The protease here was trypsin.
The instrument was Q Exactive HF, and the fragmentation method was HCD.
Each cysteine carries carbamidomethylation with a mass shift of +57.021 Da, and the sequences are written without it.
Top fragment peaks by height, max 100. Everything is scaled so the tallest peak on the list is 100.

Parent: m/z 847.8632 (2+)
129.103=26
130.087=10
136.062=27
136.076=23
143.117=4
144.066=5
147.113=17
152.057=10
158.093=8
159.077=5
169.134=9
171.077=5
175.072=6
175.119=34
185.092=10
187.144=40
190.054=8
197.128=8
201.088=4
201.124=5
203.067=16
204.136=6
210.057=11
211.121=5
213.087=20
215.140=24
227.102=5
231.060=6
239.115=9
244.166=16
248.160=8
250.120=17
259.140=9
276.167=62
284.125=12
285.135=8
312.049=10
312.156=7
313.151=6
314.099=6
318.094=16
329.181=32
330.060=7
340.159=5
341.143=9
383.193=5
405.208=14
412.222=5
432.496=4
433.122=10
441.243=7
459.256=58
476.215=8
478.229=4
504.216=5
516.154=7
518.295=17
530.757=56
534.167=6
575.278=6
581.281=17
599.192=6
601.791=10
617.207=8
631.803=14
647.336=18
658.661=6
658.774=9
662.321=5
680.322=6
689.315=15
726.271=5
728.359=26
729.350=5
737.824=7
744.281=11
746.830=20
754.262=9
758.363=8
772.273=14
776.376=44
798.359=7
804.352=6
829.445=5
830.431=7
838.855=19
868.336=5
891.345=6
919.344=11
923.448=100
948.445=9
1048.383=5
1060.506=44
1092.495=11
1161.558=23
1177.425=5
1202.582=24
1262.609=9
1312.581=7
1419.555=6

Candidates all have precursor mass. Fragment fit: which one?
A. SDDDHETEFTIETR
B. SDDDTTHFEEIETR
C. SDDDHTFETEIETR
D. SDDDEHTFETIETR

Option B: SDDDTTHFEEIETR. Matched b and y ions stand at 14 for A, 25 for B, 16 for C and 14 for D.

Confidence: very high
Peak labels:
ion	m/z
y1-NH3	158.093
a2	175.072
y1	175.119
b2	203.067
internal TH-CO	211.121
internal DD	231.060
internal TH	239.115
y2-NH3	259.140
y2	276.167
internal HF	285.135
b3	318.094
y3	405.208
b4	433.122
b5-H2O	516.154
y4	518.295
y8²⁺	530.757
b5	534.167
y9²⁺	581.281
b6-H2O	617.207
y10²⁺	631.803
y5	647.336
y11-H2O²⁺	680.322
y11²⁺	689.315
y12-H2O²⁺	737.824
a7	744.281
y12²⁺	746.830
b7-H2O	754.262
y6-H2O	758.363
b7	772.273
y6	776.376
y13²⁺	804.352
precursor-H2O²⁺	838.855
a8	891.345
b8	919.344
y7	923.448
b9	1048.383
y8	1060.506
y9	1161.558
b10	1177.425
y10	1262.609
b12	1419.555
Probably co-isolated: VPDAGYGSGYPGDPNTK, 2+, precursor 847.89. Ions: y1 147.113, b2 197.128, y2 248.160, b3 312.156, b4 383.193, y4 459.256, y7 728.359, y9 948.445, y11 1092.495, y13 1312.581